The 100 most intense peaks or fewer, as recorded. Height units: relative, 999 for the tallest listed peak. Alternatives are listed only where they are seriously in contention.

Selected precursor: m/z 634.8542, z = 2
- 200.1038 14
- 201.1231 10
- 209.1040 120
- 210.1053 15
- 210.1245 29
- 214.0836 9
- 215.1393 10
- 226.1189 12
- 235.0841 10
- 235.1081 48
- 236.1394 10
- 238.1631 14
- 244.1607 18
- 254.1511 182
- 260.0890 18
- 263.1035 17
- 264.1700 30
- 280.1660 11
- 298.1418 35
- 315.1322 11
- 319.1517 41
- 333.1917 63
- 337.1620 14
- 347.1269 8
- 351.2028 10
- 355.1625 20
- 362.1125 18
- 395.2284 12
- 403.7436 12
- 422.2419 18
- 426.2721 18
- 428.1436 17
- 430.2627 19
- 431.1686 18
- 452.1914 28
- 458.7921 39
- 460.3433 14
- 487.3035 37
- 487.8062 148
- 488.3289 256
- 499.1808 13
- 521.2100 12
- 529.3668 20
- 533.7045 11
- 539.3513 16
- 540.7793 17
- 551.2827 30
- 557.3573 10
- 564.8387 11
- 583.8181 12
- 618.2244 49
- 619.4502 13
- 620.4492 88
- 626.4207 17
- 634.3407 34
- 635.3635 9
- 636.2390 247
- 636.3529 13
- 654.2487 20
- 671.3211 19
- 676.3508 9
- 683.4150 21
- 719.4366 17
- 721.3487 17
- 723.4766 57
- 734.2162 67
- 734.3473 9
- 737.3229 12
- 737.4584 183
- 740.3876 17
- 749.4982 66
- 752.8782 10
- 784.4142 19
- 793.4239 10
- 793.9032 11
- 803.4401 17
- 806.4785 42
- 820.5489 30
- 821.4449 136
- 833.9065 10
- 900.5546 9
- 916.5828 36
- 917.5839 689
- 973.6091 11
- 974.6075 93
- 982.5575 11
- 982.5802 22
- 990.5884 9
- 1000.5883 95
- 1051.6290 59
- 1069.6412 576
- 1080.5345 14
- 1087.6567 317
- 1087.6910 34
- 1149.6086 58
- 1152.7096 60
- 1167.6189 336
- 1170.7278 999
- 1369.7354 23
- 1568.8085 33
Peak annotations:
ion	m/z
y4	488.33
y5	620.45
y6	749.50
y8	917.58
y9	974.61
y9(2+)	487.81
y10	1087.69
y8-NH3	900.55
b3-H3PO4	254.15
b4-H3PO4	351.20
b4-H2O	431.17
b5-H3PO4	422.24
b6-H3PO4	551.28
b10-H3PO4	990.59
internal GPA	226.12
internal PAE	298.14
internal GPAE	355.16
internal PAEK(+4.03)	430.26
Interpretation: T(+79.97)LGPAEK(+4.03)PPLR(+6.02)
Estimated confidence: 0.99
Modified residues: phosphorylation on T1, a SILAC label on K7 and a heavy SILAC label on R11
Formula: C47[13C]6H88[2H]4N15O18P
Calculated monoisotopic mass: 1267.6935 Da
Precursor error: +0.3 ppm
Matched intensity: 27%
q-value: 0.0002
From protein: CapZ-interacting protein (RCSD1, Q6JBY9)
Location: 230-240
Taxon: Homo sapiens
Stretches of unproven order: P4-A5, P8-R11

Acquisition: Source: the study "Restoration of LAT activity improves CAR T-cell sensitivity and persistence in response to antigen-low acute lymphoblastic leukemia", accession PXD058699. organism=Homo sapiens. The digestion used trypsin. Mass spectrometer used: Q Exactive HF-X. These are deconvoluted peaks, so an ion of higher charge, the precursor included, can appear at its 1+ m/z.